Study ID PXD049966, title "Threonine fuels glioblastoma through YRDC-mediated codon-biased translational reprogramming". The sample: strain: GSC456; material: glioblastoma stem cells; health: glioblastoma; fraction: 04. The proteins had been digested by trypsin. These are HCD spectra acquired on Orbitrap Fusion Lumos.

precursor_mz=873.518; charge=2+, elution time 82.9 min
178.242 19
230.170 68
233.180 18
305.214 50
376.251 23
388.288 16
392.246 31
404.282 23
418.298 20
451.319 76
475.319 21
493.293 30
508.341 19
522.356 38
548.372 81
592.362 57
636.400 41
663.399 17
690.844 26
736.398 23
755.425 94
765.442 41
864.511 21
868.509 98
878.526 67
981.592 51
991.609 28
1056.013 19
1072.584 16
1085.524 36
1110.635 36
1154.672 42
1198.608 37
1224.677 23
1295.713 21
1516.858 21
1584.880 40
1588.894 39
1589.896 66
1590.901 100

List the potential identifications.
[+304.2071]-STVYIIENAK[+304.2071] (0.99)

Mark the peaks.
305.214  cleaved tag
392.246  b1
451.319  y1
493.293  b2
522.356  y2
592.362  b3
636.400  y3
755.425  b4
765.442  y4
864.511  parent-H2O++
868.509  b5
878.526  y5
981.592  b6
991.609  y6
1110.635  b7
1154.672  y7
1224.677  b8
1295.713  b9

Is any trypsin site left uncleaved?
No.

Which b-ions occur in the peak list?
b1, b2, b3, b4, b5, b6, b7, b8 and b9.

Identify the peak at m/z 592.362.
m/z: 592.362 | Ion: b3 | Description: the first 3 residues (STV), charge 1+

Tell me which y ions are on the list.
y1, y2, y3, y4, y5, y6 and y7.